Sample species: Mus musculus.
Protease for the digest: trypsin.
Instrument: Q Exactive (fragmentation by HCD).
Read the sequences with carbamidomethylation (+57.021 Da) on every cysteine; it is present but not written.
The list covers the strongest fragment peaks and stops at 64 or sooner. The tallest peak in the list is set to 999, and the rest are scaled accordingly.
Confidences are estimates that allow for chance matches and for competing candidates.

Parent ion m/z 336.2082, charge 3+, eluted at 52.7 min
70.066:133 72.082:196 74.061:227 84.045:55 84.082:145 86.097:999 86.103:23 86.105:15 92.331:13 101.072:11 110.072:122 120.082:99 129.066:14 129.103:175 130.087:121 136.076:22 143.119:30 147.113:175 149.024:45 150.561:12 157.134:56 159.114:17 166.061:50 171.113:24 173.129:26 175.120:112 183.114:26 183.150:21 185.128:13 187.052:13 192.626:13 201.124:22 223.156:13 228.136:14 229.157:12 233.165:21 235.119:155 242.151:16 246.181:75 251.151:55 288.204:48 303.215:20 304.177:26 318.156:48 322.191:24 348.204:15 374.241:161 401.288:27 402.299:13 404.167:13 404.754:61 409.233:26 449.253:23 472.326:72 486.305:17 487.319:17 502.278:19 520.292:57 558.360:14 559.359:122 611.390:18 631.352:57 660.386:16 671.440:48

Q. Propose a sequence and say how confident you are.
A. TPHLALGAVK
Probability correct: 0.99

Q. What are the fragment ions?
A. Imm-P at 70.066 | Imm-V at 72.082 | y1 2+ at 74.061 | Imm-K-NH3 at 84.082 | Imm-L/I at 86.097 | int(GA-CO) at 101.072 | Imm-H at 110.072 | int(GA) at 129.066 | y1-H2O at 129.103 | y1-NH3 at 130.087 | y1 at 147.113 | int(LA-CO) at 157.134 | y3 2+ at 159.114 | a2 at 171.113 | int(LA) at 185.128 | int(HL-CO) at 223.156 | int(GAV) at 228.136 | y2-NH3 at 229.157 | int(PH) at 235.119 | int(ALG) at 242.151 | y2 at 246.181 | int(HL) at 251.151 | b3-H2O at 318.156 | int(HLA) at 322.191 | int(PHL) at 348.204 | y4 at 374.241 | y8 2+ at 404.754 | b4 at 449.253 | y5 at 487.319 | b5-H2O at 502.278 | b5 at 520.292 | y6 at 558.360 | y7 at 671.440